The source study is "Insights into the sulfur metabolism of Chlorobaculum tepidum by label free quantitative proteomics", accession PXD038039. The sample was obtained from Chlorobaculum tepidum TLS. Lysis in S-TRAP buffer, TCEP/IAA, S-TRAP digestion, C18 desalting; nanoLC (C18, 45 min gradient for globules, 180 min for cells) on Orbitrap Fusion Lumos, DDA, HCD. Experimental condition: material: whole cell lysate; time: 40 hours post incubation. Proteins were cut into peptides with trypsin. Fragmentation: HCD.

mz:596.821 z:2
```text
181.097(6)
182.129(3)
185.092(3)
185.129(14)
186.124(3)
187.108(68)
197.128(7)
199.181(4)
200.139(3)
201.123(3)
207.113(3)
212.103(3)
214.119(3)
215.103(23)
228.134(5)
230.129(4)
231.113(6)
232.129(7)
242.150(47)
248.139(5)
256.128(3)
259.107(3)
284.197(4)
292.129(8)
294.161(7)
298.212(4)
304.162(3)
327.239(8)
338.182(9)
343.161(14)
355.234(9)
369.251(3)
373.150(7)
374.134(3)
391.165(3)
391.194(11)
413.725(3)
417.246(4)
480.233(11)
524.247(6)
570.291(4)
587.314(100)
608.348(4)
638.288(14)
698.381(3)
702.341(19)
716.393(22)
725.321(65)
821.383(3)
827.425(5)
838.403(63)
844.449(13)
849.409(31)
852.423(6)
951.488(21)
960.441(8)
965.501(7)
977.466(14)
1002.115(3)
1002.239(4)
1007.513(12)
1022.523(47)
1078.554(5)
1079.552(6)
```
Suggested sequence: AVALLSNGEYR (99%)
Modifications: none
Theoretical neutral mass: 1191.6248 Da
Share of listed intensity explained: 37%
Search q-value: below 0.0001
Species: Chlorobaculum tepidum
Neutral mass: 1191.627 Da
Residues the ladder does not order: A1-V2, G8-E9, Y10-R11
What each peak is:
```text
181.097(6) "n/a"
182.129(3) "n/a"
185.092(3) "n/a"
185.129(14) "n/a"
186.124(3) "n/a"
187.108(68) "n/a"
197.128(7) "n/a"
199.181(4) "n/a"
200.139(3) "n/a"
201.123(3) "n/a"
207.113(3) "n/a"
212.103(3) "n/a"
214.119(3) "n/a"
215.103(23) "n/a"
228.134(5) "n/a"
230.129(4) "n/a"
231.113(6) "n/a"
232.129(7) "n/a"
242.150(47) "b(3)"
248.139(5) "n/a"
256.128(3) "n/a"
259.107(3) "n/a"
284.197(4) "int VAL"
292.129(8) "n/a"
294.161(7) "n/a"
298.212(4) "int ALL"
304.162(3) "n/a"
327.239(8) "a(4)"
338.182(9) "y(2)"
343.161(14) "n/a"
355.234(9) "b(4)"
369.251(3) "n/a"
373.150(7) "n/a"
374.134(3) "n/a"
391.165(3) "n/a"
391.194(11) "n/a"
413.725(3) "n/a"
417.246(4) "n/a"
480.233(11) "n/a"
524.247(6) "y(4)"
570.291(4) "n/a"
587.314(100) "n/a"
608.348(4) "n/a"
638.288(14) "y(5)"
698.381(3) "n/a"
702.341(19) "n/a"
716.393(22) "n/a"
725.321(65) "y(6)"
821.383(3) "y(7)-NH3"
827.425(5) "n/a"
838.403(63) "y(7)"
844.449(13) "n/a"
849.409(31) "n/a"
852.423(6) "n/a"
951.488(21) "y(8)"
960.441(8) "n/a"
965.501(7) "n/a"
977.466(14) "n/a"
1002.115(3) "n/a"
1002.239(4) "n/a"
1007.513(12) "n/a"
1022.523(47) "y(9)"
1078.554(5) "n/a"
1079.552(6) "n/a"
```
Looks chimeric with: DVQFDPVTDR, charge 2, m/z 596.29; its peaks: b(2) 215.103, b(3) 343.161, y(3) 391.194, y(5) 587.314, y(6) 702.341, y(7) 849.409, y(8) 977.466